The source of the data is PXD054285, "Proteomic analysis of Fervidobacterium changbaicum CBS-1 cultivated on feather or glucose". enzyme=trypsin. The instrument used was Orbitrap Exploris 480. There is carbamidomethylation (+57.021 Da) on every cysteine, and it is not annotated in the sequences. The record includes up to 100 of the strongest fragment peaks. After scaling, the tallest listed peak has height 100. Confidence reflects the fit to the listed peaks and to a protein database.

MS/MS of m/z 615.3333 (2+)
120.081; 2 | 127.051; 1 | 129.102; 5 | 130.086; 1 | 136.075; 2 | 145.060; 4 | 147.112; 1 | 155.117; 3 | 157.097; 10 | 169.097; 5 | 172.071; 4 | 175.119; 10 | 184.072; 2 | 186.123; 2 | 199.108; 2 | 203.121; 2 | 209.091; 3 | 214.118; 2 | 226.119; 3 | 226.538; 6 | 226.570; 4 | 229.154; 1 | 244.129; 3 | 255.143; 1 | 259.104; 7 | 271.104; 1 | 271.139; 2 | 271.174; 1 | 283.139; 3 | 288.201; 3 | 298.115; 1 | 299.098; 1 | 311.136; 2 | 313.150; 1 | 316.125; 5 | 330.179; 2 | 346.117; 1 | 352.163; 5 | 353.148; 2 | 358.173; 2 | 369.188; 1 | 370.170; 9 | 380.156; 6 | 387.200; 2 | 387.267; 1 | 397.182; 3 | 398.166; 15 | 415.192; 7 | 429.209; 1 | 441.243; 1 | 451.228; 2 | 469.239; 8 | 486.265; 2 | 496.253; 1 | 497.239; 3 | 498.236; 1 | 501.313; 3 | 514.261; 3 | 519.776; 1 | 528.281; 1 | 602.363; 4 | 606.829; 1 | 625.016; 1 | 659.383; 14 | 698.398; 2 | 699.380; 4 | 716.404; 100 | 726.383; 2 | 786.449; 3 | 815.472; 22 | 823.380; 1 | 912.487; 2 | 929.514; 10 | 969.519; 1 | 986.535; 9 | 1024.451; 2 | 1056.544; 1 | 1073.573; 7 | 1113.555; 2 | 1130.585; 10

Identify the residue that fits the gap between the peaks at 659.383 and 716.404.
The spacing of 57.021 matches glycine (G), whose residue mass is 57.021.

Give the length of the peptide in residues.
Residue count: 13.

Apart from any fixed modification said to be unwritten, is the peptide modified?
No, none to report.

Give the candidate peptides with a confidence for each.
1. VGSGNVGGTNVLR (near certain, 99%)

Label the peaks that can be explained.
ion	m/z
int GS-H2O	127.051
a2	129.102
int GS	145.060
b2	157.097
int GN	172.071
y1	175.119
int NV-CO	186.123
int NV	214.118
b3-H2O	226.119
b3	244.129
int SGN	259.104
int GNV	271.139
y2-NH3	271.174
b4-H2O	283.139
y2	288.201
int GSGN	316.125
int SGNV	358.173
a5	387.200
y3	387.267
b5-H2O	397.182
b5-NH3	398.166
b5	415.192
a6	486.265
b6-H2O	496.253
b6-NH3	497.239
y4	501.313
b6	514.261
y11-H2O++	528.281
y5	602.363
y6	659.383
y7-H2O	698.398
y7-NH3	699.380
y7	716.404
y8	815.472
y9-NH3	912.487
y9	929.514
y10	986.535
y11-NH3	1056.544
y11	1073.573
y12-NH3	1113.555
y12	1130.585

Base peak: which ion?
m/z 716.404 represents y7, namely the last 7 residues (GGTNVLR), charge 1+.

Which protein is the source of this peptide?
Glycerol-3-phosphate acyltransferase (plsY, A0AAE6CDK0), residues 33 to 45.

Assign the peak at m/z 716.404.
Ion: y7. m/z: 716.404. Corresponds to the last 7 residues (GGTNVLR), charge 1+.

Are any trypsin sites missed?
None present.